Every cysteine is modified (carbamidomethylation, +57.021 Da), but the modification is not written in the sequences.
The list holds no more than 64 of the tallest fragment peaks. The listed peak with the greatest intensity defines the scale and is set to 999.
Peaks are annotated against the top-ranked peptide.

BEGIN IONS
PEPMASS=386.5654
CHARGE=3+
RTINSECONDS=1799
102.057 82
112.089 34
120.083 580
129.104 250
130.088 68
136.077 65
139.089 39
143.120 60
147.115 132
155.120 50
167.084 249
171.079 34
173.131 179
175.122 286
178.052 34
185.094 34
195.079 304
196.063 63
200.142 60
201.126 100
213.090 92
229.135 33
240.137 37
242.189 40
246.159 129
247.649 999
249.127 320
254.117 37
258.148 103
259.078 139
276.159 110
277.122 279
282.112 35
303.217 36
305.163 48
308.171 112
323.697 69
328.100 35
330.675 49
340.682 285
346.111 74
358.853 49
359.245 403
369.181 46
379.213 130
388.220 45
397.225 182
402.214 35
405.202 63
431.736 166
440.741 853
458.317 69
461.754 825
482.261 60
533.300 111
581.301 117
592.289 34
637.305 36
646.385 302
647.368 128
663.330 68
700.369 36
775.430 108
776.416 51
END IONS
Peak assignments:
y1	175.122
y2	246.159
y3	359.245
y4	458.317
b6	700.369
y2-17	229.135
a2	200.142
imm E	102.057
imm R-17	112.089
First choice: NLKENTVIAR, high, 90%
Formula: C49H88N16O16; Error: +15.5 ppm; Matched intensity: 12%; Bonds covered: 4 of 9; Protein: 30S ribosomal protein S27ae (RAK27_07780, A0AAW9K2N7); Precursor neutral mass: 1156.674 Da; Residues the ladder does not order: N1-T6

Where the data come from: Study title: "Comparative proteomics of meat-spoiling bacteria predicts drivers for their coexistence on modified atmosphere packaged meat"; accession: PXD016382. Sample conditions: material: bacterial cells; medium: meat simulation medium; time: exponential growth phase. For digestion, trypsin was used. For these measurements the instrument was Q Exactive HF-X and fragmentation was done by HCD.